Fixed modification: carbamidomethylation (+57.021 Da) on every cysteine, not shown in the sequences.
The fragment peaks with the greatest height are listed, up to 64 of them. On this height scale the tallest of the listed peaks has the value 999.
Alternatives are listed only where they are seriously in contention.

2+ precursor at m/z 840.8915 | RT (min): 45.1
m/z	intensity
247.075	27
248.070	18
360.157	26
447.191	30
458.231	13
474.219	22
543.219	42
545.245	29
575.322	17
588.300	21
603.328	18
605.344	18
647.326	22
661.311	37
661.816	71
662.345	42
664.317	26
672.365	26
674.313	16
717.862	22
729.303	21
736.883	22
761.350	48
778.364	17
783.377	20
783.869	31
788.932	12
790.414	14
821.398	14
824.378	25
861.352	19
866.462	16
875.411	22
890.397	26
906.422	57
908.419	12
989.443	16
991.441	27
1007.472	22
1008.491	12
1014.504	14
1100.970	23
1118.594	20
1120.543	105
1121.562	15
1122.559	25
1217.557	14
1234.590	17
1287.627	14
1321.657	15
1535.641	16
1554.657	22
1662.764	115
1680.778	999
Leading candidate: DMISNLTEDSKNDAK
Confidence in the match: firm
Molecular formula: C67H113N19O29S; Theoretical neutral mass: 1679.7672 Da; Error: +0.7 ppm; Share of listed intensity explained: 63%; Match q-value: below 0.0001; Species: Flavobacterium johnsoniae; Neutral mass: 1679.768 Da
Labelled peaks: 247.075 [b2] | 360.157 [b3] | 447.191 [b4] | 543.219 [b5-H2O] | 575.322 [y5] | 661.311 [y12^2] | 662.345 [y6] | 674.313 [b6] | 717.862 [y13^2] | 783.377 [y14^2] | 906.422 [y8] | 989.443 [y9-H2O] | 1007.472 [y9] | 1120.543 [y10] | 1217.557 [b11-NH3] | 1234.590 [y11] | 1680.778 [prec]

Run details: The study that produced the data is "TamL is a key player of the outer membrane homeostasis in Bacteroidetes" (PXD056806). Species sampled: Flavobacterium johnsoniae. The sample: medium: CYE medium. Protease used: trypsin. What were the spectra measured on? timsTOF Pro.